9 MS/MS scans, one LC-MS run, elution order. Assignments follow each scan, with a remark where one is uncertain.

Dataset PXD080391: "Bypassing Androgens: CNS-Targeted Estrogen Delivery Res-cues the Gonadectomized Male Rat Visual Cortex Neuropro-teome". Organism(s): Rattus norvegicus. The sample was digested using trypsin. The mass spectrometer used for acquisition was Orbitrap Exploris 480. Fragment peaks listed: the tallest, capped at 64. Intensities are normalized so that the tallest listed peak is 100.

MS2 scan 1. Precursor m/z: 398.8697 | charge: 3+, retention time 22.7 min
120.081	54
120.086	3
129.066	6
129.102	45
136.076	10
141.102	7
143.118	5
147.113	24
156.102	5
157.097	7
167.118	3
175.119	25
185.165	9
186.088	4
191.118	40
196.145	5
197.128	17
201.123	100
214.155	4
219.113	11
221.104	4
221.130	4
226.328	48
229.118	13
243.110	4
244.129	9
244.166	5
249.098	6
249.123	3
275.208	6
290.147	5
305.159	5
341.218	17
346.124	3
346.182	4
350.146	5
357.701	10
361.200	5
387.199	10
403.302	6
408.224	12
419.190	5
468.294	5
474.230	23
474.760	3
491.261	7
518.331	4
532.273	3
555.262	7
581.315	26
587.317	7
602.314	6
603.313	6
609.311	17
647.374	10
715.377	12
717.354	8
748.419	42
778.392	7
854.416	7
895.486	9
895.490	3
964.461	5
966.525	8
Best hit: unassigned
Observed mass: 1193.587 Da
Some peaks fit a peptide that may have been co-isolated: DLAFTEDKKK [z=3] - y1 147.113, b2 229.118, y2 275.208, y3 403.302, y4 518.331, y5 647.374, y6 748.419, y7 895.490, y8 966.525

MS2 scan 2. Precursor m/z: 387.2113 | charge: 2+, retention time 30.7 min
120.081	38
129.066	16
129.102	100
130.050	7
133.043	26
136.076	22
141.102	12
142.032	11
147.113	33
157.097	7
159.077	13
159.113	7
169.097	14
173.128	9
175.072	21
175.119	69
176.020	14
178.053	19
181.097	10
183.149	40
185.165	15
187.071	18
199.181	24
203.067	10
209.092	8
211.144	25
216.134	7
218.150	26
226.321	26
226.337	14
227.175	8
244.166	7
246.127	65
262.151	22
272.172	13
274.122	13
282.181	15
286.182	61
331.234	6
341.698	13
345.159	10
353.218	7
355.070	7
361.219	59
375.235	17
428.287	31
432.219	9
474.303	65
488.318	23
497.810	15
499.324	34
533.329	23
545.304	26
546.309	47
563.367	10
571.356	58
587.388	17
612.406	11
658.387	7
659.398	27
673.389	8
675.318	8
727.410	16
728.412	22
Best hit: SDPSIVR
Match confidence: tentative, 40%
Next best: SDPVSLR, doubtful, 5%
More than one sequence is compatible with the scan.
Observed mass: 772.408 Da
Peak assignments (first sequence):
a2: 175.072
y1: 175.119
b2: 203.067
y5++: 286.182
y4: 474.303
y5: 571.356
Likely co-fragmented peptide: C(cam)LAALPK [z=2] - y1 147.113, y2 244.166, b2 274.122, b3 345.159, y4 428.287, y5 499.324, y6 612.406

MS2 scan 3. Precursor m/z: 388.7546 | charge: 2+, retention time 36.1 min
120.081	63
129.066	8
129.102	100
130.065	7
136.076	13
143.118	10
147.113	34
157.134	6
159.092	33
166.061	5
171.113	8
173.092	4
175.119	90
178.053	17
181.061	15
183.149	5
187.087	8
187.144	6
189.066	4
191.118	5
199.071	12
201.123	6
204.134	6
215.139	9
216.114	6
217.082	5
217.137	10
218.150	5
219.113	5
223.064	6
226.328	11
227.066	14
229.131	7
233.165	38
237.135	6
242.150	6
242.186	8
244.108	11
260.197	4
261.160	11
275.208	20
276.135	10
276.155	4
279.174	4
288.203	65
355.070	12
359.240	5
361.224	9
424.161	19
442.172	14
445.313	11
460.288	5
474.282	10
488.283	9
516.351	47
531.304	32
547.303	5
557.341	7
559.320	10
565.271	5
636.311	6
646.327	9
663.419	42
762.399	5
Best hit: IFAGKIK
Match confidence: fairly confident, 85%
Species: Rattus norvegicus | Observed mass: 775.495 Da | Stretches of unproven order: G4-K5
Peak assignments:
imm. F: 120.081
y1-H2O: 129.102
y1: 147.113
a2: 233.165
y2-H2O: 242.186
y2: 260.197
b2: 261.160
FAG internal: 276.135
y4: 445.313
y5: 516.351
y6: 663.419

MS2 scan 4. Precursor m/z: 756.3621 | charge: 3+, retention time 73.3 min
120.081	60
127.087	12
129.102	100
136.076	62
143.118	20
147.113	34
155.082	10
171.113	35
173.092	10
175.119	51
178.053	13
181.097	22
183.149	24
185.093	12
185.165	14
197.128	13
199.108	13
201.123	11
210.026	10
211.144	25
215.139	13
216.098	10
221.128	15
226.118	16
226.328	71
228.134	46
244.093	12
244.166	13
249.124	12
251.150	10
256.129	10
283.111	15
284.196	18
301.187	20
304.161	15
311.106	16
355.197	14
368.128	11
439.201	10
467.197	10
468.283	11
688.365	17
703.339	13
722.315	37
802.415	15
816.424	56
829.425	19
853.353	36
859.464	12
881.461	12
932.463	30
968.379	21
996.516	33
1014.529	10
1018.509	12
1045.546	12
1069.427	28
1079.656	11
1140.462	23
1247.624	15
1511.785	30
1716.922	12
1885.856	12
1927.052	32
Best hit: no reliable match
Observed mass: 2266.064 Da

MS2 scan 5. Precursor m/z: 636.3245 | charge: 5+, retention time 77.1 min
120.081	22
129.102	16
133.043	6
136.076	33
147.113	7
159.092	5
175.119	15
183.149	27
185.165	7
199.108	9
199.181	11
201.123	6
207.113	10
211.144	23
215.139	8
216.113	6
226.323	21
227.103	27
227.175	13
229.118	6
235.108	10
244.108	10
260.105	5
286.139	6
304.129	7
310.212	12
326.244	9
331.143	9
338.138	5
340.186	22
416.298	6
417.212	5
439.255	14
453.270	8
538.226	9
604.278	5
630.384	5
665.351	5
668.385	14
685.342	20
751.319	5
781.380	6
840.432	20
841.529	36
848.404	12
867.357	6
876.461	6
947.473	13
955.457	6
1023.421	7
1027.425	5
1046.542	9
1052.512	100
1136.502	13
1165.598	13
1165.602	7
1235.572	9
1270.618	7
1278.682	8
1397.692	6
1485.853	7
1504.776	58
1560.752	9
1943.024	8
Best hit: not identified
Observed mass: 3176.586 Da

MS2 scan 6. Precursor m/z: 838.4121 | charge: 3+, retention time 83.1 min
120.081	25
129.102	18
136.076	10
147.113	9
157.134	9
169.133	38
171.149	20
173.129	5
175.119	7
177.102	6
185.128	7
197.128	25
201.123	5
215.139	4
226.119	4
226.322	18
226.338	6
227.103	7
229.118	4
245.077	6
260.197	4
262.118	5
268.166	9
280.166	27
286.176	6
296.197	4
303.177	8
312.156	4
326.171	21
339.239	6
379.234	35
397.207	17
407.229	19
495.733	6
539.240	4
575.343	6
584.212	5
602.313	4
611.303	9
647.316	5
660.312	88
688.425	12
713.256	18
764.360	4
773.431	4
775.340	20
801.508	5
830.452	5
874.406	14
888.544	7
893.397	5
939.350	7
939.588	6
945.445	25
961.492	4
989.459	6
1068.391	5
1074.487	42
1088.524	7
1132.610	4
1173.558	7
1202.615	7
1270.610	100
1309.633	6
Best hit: no peptide assigned
Observed mass: 2512.214 Da

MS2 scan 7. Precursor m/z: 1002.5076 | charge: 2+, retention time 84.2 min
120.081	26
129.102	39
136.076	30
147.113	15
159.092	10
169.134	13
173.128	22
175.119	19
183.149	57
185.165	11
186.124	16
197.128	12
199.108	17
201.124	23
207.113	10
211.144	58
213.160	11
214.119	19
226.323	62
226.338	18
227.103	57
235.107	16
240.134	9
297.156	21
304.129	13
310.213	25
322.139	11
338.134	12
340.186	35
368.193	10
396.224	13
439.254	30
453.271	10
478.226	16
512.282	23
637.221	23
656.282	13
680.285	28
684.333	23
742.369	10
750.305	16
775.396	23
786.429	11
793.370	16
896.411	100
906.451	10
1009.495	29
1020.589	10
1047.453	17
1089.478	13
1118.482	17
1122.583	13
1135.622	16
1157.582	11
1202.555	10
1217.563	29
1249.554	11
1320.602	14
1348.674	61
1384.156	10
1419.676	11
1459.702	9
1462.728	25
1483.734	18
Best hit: KGLPGSSKSSGENSPLESSR
Match confidence: leaning, 65%
Next best: NVTVQPDDPISFMQLTAK, doubtful, 10%
More than one sequence is compatible with the scan.
Observed mass: 2003.001 Da
Peak assignments (first sequence):
y1: 175.119
b2: 186.124
y4: 478.226
y7: 775.396
b19-H2O++: 906.451

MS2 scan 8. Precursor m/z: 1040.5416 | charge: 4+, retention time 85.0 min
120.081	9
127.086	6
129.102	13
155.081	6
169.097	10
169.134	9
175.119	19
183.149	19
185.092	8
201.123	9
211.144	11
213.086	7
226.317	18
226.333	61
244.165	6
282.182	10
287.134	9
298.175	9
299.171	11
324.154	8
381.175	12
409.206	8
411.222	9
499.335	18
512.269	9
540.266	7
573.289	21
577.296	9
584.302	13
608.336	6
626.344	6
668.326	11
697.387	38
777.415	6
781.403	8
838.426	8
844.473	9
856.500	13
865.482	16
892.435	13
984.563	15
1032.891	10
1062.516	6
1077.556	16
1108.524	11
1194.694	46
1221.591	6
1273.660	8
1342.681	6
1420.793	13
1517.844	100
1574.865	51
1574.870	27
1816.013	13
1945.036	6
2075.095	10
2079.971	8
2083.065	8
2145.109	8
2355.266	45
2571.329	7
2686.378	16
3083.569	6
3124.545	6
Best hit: not identified
Observed mass: 4158.137 Da

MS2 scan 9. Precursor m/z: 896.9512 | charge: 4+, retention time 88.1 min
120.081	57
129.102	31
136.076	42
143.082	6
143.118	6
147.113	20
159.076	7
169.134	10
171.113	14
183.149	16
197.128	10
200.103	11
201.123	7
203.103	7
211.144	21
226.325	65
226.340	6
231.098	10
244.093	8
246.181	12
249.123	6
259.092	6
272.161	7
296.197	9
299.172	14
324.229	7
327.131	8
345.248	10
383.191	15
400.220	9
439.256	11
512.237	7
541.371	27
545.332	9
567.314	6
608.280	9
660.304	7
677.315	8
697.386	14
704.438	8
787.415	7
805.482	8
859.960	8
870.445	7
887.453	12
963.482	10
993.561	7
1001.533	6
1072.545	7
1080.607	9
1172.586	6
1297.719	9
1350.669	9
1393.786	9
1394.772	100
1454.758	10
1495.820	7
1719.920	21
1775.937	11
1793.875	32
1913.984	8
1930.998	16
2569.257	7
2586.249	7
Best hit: unidentified
Observed mass: 3583.776 Da